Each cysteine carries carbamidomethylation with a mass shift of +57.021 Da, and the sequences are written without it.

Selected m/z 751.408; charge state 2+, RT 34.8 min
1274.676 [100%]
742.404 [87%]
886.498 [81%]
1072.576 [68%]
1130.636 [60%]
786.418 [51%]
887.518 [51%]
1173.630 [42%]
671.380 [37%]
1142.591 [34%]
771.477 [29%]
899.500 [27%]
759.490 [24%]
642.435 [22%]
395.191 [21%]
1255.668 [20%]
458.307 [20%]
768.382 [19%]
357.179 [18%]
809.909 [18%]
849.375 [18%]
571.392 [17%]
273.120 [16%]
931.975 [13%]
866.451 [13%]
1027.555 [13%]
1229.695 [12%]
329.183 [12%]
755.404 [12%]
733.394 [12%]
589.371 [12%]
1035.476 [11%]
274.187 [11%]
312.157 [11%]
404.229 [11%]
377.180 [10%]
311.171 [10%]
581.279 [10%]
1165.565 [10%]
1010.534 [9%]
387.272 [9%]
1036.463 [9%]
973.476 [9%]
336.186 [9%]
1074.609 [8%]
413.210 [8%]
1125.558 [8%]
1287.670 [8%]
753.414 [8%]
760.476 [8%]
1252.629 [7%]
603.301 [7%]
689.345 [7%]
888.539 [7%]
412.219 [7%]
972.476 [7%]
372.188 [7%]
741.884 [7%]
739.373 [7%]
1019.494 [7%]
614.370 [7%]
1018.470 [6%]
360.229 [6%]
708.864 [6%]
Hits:
1. QVTTWDEALALVR (prob. 99%)
Formula: C67H108N18O21 | Monoisotopic mass: 1500.7936 Da | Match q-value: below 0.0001 | Source protein: Efflux transporter, HAE1 family, outer membrane efflux protein (MXAN_5030, Q1D2D8) | Location: 48-60
Labelled peaks:
274.187	y2
387.272	y3
458.307	y4
571.392	y5
642.435	y6
771.477	y7
886.498	y8
1072.576	y9
1173.630	y10
1274.676	y11
329.183	b3
311.171	b3-H2O
312.157	b3-NH3
412.219	b4-H2O
413.210	b4-NH3
742.404	parent-H2O 2+

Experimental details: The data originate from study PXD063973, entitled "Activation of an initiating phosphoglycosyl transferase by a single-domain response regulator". Derived from Myxococcus xanthus DK 1622. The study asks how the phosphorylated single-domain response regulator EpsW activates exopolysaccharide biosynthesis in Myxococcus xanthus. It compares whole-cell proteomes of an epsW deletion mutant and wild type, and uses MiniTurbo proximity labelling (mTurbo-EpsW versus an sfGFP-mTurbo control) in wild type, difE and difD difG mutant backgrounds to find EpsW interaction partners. Recorded for this sample: strain: DK1622 background; material: cells. The peptides come from proteins digested with trypsin. Instrument used: Orbitrap Exploris 480. Fragmentation used: HCD.